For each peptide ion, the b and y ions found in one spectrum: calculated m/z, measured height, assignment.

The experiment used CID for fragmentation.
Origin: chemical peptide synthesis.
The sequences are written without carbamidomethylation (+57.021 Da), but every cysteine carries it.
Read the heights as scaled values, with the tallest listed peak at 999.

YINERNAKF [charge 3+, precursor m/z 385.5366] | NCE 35
439.728   999 "y7^2", 496.270   160 "y8^2", 277.155   90 "b2", 431.214   40 "b7^2", 365.218   30 "y3", 166.086   20 "y1",
479.261   10 "y4"

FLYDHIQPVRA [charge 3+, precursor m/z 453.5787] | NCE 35
549.788   999 "y9^2", 261.160   80 "b2", 442.277   60 "y4", 606.330   60 "y10^2", 468.257   40 "y8^2", 410.743   30 "y7^2",
570.336   20 "y5"

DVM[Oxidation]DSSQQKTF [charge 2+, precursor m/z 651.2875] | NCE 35
568.748   999 "b10^2", 544.240   280 "y9^2", 1035.441   280 "b9", 907.346   190 "b8", 267.134   180 "y2", 395.229   160 "y3",
518.224   110 "b9^2", 564.197   100 "b5", 523.287   90 "y4", 940.437   90 "y8", 362.138   80 "b3", 779.288   80 "b7",
1136.489   80 "b10", 477.165   70 "b4", 738.378   70 "y6", 825.410   70 "y7", 593.774   30 "y10^2", 1087.472   30 "y9",
215.103   10 "b2"

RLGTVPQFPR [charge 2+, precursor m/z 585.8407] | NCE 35
507.790   999 "y9^2", 899.510   461 "b8", 1014.573   461 "y9", 901.489   435 "y8", 527.330   359 "b5", 644.352   359 "y5",
752.441   359 "b7", 272.172   154 "y2", 743.420   102 "y6", 312.695   77 "b6^2", 547.299   77 "y4", 996.562   77 "b9",
175.119   51 "y1", 270.192   51 "b2", 419.240   51 "y3", 428.262   51 "b4", 844.468   51 "y7", 322.679   26 "y5^2",
376.724   26 "b7^2", 450.259   26 "b8^2", 498.785   26 "b9^2"

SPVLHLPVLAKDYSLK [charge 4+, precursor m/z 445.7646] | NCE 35
424.255   999 "b12^3", 567.332   889 "y10^2", 565.006   669 "y15^3", 532.656   589 "y14^3", 378.557   470 "y10^3", 534.303   290 "b5",
499.633   170 "y13^3", 416.252   150 "y11^3", 461.938   140 "y12^3", 324.197   130 "b6^2", 623.874   120 "y11^2", 625.319   100 "y5",
469.271   90 "y8^2", 185.092   70 "b2", 267.655   70 "b5^2", 647.388   70 "b6", 412.729   60 "y7^2", 692.403   60 "y12^2",
510.292   50 "y4", 397.245   40 "b4", 507.621   40 "b14^3", 518.805   40 "y9^2", 147.113   30 "y1", 260.197   30 "y2",
284.160   30 "b3", 347.229   30 "y3", 478.800   30 "b9^2", 748.945   30 "y13^2", 130.602   20 "y2^2", 313.163   20 "y5^2",
377.211   20 "y6^2", 422.258   20 "b8^2", 514.319   20 "b10^2", 545.315   20 "b15^3", 753.414   20 "y6", 760.927   20 "b14^2",
385.913   10 "b11^3", 824.451   10 "y7", 937.535   10 "y8"

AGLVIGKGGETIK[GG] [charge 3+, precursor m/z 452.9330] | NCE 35
508.790   999 "y9^2", 558.325   629 "y10^2", 441.756   509 "b10^2", 341.218   400 "b4", 261.156   250 "y1", 242.150   230 "b3",
548.822   200 "b12^2", 614.867   200 "y11^2", 643.377   200 "y12^2", 423.738   180 "y7^2", 374.240   170 "y2", 639.419   160 "b7",
377.235   100 "b9^2", 492.280   80 "b11^2", 475.287   70 "y3", 604.330   60 "y4", 718.373   60 "y6", 187.624   50 "y2^2",
238.147   40 "y3^2", 359.690   40 "y6^2", 661.352   40 "y5", 331.179   30 "y5^2", 348.724   30 "b8^2", 511.324   30 "b6",
882.504   30 "b10", 129.066   20 "b2", 696.440   10 "b8", 983.552   10 "b11"

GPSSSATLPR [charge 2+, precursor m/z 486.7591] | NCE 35
272.172   999 "y2", 557.341   937 "y5", 644.373   762 "y6", 731.405   587 "y7", 818.437   505 "y8", 385.256   443 "y3",
701.346   319 "b8", 416.178   227 "b5", 242.114   196 "b3", 458.248   175 "y9^2", 329.146   155 "b4", 155.081   103 "b2",
175.119   103 "y1", 588.262   93 "b7", 409.722   41 "y8^2", 798.399   31 "b9"